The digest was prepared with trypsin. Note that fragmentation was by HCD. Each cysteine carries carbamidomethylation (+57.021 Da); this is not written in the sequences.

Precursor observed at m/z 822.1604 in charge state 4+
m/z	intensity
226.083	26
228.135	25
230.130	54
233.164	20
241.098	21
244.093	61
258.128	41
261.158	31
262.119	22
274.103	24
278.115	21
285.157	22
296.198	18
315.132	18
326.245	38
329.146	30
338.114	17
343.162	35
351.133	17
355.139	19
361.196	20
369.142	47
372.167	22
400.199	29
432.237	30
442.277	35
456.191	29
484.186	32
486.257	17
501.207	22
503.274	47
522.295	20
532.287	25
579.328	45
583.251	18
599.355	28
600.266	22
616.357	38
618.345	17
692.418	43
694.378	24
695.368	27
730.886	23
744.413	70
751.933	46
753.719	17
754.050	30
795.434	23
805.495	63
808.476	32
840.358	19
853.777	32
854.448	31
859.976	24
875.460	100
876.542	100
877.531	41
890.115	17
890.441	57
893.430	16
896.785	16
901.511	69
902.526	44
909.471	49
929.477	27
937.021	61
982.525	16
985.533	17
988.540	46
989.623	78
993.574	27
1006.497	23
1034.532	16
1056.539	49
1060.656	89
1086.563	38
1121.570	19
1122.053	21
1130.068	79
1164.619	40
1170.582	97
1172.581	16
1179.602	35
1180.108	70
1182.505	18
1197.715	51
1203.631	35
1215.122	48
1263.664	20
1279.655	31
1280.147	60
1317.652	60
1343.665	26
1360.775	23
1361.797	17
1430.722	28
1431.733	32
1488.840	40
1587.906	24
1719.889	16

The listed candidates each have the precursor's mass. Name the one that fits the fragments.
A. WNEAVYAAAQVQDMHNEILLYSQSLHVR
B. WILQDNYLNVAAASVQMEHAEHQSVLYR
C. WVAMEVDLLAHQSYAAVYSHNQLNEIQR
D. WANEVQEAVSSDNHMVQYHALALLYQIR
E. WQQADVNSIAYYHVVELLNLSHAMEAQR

Candidate D: WANEVQEAVSSDNHMVQYHALALLYQIR.

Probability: 0.99
Fragment annotation: 230.130 a2, 258.128 b2, 315.132 internal ANE, 329.146 internal QEA, 343.162 internal NEV, 355.139 b3-NH3, 372.167 b3, 484.186 b4-NH3, 501.207 b4, 579.328 y4, 583.251 b5-NH3, 599.355 y10^2+, 600.266 b5, 692.418 y5, 753.719 y19^3+, 754.050 y19^3+ isotope, 805.495 y6, 840.358 b7-NH3, 859.976 y14^2+, 876.542 y7, 985.533 y16^2+, 989.623 y8, 1034.532 y17-NH3^2+, 1060.656 y9, 1086.563 y18^2+, 1121.570 y19-NH3^2+, 1130.068 y19^2+, 1170.582 y20-H2O^2+, 1179.602 y20^2+, 1180.108 y20^2+ isotope, 1197.715 y10, 1215.122 y21^2+, 1279.655 y22^2+, 1280.147 y22^2+ isotope, 1343.665 y23^2+, 1360.775 y11, 1488.840 y12, 1587.906 y13
Probably co-isolated: VLLFNFNTTAFEVK, charge 2, m/z 821.95; its peaks: 326.245 b3, 522.295 y4, 694.378 y6, 909.471 y8, 1056.539 y9, 1317.652 y11